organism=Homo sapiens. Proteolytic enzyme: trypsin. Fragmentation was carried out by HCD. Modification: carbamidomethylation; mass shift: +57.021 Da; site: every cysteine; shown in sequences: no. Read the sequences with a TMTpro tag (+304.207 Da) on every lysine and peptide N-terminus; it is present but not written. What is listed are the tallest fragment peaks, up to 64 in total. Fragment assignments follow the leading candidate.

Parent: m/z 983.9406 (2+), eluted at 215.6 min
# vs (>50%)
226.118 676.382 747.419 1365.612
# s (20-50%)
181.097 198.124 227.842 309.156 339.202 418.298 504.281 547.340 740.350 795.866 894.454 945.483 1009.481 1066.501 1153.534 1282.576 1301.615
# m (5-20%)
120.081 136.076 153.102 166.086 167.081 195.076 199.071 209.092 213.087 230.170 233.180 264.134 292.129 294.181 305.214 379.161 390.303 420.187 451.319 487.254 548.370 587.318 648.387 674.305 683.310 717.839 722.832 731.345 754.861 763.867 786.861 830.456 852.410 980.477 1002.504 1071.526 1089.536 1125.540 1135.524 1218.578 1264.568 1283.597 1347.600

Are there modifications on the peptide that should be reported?
Yes: oxidation on M5 and phosphorylation on T10.

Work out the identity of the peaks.
120.081 = immonium F, 166.086 = y1, 198.124 = int. PQ-28, 226.118 = int. PQ, 305.214 = tag ion, 339.202 = int. PQL, 390.303 = a1, 418.298 = b1, 487.254 = y4-17, 504.281 = y4, 547.340 = b2, 587.318 = y5-98, 648.387 = a3, 676.382 = b3, 747.419 = b4, 830.456 = b5-64, 894.454 = b5, 945.483 = b6-64, 1002.504 = b7-64, 1009.481 = b6, 1066.501 = b7, 1089.536 = b8-64, 1125.540 = a8, 1135.524 = b8-18, 1153.534 = b8, 1218.578 = b9-64, 1264.568 = b9-18, 1282.576 = b9, 1365.612 = b10-98

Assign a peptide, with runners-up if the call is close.
1. IEEAM[Oxidation]DGSET[Phospho]PQLF [99%]

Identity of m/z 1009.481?
The m/z 1009.481 peak is b6, meaning the first 6 residues (IEEAMD), charge 1+.